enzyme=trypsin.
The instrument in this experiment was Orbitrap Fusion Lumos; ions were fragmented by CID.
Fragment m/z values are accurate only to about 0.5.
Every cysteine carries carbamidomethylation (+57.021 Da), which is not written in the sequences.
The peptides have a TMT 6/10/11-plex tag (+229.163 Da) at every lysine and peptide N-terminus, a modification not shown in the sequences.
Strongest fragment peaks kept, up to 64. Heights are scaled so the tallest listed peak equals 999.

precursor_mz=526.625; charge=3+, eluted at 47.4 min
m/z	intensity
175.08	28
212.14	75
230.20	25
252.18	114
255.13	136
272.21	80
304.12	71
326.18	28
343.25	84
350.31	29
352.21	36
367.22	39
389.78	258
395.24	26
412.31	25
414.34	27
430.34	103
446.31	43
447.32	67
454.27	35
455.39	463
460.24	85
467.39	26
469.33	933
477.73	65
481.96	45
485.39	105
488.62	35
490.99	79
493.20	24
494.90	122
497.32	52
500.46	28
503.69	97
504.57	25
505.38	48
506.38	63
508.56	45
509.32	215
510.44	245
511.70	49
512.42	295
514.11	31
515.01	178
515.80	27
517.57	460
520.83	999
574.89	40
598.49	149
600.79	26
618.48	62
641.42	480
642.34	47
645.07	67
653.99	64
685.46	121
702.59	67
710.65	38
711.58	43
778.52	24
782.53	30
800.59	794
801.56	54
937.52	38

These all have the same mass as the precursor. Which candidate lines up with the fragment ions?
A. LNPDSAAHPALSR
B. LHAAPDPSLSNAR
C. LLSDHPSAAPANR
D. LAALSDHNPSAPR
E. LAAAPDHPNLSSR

Final answer: D, LAALSDHNPSAPR. How many b and y ions match? 8 for A, 8 for B, 7 for C, 20 for D and 7 for E.

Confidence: very high
Peak annotations:
m/z 175.08: y1+
m/z 272.21: y2+
m/z 343.25: y3+
m/z 430.34: y4+
m/z 641.42: y6+
m/z 778.52: y7+
m/z 389.78: y7++
m/z 447.32: y8++
m/z 414.34: b2+
m/z 485.39: b3+
m/z 598.49: b4+
m/z 685.46: b5+
m/z 800.59: b6+
m/z 937.52: b7+
m/z 469.33: b7++
m/z 574.89: b9++
m/z 653.99: b11++
m/z 702.59: b12++
m/z 412.31: y4-H2O+
m/z 509.32: y5-H2O+
m/z 467.39: b3-H2O+
m/z 782.53: b6-H2O+
m/z 460.24: b7-H2O++
m/z 517.57: b8-H2O++
m/z 520.83: parent-H2O+++
m/z 642.34: y6+ isotope
m/z 801.56: b6+ isotope